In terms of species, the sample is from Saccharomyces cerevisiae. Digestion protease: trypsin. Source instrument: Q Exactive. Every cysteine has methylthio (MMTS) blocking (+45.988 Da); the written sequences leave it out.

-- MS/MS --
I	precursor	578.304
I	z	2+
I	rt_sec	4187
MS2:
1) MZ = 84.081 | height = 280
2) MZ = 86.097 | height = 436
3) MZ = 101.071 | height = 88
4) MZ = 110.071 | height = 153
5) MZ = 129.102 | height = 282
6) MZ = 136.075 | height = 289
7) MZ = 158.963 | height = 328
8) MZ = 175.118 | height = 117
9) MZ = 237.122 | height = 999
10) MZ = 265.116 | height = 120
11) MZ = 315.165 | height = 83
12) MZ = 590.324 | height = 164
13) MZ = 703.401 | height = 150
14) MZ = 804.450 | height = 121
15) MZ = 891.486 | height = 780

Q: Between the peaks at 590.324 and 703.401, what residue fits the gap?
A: The match is leucine or isoleucine (L/I): gap 113.077, residue mass 113.084.

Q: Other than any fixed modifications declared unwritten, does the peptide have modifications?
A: None to report.

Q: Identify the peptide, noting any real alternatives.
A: TYSTLSQSLR
Probability: 0.99

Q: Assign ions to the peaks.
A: 86.10 = immonium L/I | 101.07 = immonium Q | 136.08 = immonium Y | 175.12 = y1 | 237.12 = a2 | 265.12 = b2 | 590.32 = y5 | 703.40 = y6 | 804.45 = y7 | 891.49 = y8

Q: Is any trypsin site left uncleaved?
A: No missed cleavages.

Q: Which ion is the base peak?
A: Peak m/z 237.122 -> a2: the first 2 residues (TY), charge 1+, minus CO.

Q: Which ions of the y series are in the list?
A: y1, y5, y6, y7 and y8.